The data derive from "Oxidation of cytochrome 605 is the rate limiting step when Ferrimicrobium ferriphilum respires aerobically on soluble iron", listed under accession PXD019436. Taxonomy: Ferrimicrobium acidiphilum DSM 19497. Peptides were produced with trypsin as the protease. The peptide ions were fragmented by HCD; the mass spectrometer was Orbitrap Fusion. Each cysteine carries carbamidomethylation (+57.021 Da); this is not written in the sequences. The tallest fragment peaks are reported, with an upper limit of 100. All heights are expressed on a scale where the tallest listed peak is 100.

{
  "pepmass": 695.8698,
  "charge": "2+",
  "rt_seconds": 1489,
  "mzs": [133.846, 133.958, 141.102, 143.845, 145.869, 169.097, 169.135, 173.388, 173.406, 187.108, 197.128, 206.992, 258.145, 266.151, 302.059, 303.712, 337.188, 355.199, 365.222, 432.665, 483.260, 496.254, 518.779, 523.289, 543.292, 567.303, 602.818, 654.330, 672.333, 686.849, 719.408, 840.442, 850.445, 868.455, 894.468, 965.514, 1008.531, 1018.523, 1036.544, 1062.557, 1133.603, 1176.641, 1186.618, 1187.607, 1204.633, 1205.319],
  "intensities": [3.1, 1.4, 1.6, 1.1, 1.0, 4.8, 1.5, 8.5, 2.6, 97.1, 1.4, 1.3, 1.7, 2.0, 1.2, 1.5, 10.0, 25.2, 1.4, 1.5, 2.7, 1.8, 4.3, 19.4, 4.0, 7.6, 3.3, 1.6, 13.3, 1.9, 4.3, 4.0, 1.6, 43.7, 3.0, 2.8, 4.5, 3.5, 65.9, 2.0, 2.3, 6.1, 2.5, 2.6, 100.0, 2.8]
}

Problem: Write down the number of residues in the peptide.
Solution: 15 residues.

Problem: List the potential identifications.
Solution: SKAGQAEPVPAPAPA, 99%

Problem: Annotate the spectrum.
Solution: y2+ (187.108) | y3+ (258.145) | y4+ (355.199) | y6+ (523.289) | y8+ (719.408) | b6+ (543.292) | b7+ (672.333) | b9+ (868.455) | b10+ (965.514) | b10++ (483.260) | b11+ (1036.544) | b11++ (518.779) | b12+ (1133.603) | b12++ (567.303) | b13+ (1204.633) | b13++ (602.818) | y2-H2O+ (169.097) | y4-H2O+ (337.188) | b7-H2O+ (654.330) | b9-H2O+ (850.445) | b11-H2O+ (1018.523) | b13-H2O+ (1186.618) | b13-NH3+ (1187.607) | a13+ (1176.641) | internal PV-CO (169.135) | internal PV (197.128) | internal PAP (266.151) | internal PVPA (365.222)

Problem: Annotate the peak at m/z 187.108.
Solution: The annotation at m/z 187.108 is y2+, which stands for the last 2 residues (PA), charge 1+.

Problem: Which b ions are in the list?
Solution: b6, b7, b9, b10, b11, b12 and b13.

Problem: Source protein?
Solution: Small ribosomal subunit protein uS2 (rpsB, A0A0D8FWS9), residues 229 to 243.

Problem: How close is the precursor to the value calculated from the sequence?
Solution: Computed m/z 695.8699, giving -0.1 ppm error.